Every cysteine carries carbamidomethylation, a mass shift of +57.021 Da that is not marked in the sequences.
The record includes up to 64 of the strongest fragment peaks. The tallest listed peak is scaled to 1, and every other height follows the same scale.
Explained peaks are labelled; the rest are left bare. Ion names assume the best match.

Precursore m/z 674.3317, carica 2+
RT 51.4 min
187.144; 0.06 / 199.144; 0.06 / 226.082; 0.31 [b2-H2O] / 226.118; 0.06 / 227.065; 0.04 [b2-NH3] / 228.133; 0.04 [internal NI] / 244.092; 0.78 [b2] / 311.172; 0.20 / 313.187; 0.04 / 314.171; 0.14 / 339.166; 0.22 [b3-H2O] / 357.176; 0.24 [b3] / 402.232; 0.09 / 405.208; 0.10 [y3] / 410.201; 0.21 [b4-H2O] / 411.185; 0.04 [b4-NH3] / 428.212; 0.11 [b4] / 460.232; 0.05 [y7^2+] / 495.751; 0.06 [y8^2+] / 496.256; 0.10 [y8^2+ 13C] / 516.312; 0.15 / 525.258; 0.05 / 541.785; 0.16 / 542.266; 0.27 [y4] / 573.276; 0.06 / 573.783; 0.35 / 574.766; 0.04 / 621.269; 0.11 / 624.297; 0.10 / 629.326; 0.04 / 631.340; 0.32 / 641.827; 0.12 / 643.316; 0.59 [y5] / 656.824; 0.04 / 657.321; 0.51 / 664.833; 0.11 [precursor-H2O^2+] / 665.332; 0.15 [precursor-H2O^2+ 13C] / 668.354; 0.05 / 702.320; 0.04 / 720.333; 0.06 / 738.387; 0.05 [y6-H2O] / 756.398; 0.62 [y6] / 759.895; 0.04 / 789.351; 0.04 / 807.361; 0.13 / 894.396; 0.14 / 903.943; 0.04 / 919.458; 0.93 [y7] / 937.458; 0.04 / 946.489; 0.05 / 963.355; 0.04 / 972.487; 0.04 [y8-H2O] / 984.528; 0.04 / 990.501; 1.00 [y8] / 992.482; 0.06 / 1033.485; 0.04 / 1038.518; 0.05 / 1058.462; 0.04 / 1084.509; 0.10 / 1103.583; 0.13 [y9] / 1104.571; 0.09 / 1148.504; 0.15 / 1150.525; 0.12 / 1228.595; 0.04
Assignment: ENIAYLTHTER with an M+1 precursor, probability 90%
PTMs: none | Calculated monoisotopic mass: 1345.6626 Da | Explained intensity: 60% | Backbone bonds with an ion: 7 of 10 | Observed mass: 1346.649 Da (M+1 peak)

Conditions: Sample organism: Homo sapiens. Sample details: material: cell lysate tryptic digest; method: 1D RP UHPLC-MS/MS, 240 min gradient. Cleavage enzyme: trypsin. Fragmented using HCD.